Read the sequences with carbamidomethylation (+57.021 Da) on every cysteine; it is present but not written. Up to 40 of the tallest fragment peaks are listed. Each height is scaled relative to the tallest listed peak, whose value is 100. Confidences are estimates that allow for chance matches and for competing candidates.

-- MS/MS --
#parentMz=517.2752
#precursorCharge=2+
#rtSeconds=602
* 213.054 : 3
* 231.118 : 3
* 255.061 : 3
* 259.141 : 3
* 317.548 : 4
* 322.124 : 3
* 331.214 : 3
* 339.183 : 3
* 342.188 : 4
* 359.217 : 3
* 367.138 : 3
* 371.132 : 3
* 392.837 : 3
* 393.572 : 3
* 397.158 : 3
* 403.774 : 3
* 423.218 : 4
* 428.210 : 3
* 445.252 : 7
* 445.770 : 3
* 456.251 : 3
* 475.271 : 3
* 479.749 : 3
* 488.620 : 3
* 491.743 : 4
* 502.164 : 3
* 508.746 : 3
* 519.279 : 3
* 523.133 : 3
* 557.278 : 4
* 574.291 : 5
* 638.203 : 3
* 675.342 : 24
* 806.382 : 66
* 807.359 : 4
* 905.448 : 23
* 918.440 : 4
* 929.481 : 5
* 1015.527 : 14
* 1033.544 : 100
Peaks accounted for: prec+ 1033.544; y7+ 806.382; y6+ 675.342; y8+ 905.448; y4+ 445.252; y5+ 574.291; b3-NH3+ 342.188; a3+ 331.214; b3+ 359.217
Best candidate: KVMTEVGNR 0.99
Modified residues: none; Formula: C42H76N14O14S; Precursor mass error: -2.7 ppm; Neutral mass: 1032.536 Da

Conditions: Species: Caulobacter vibrioides NA1000. Protease for the digest: trypsin. Source instrument: timsTOF Pro.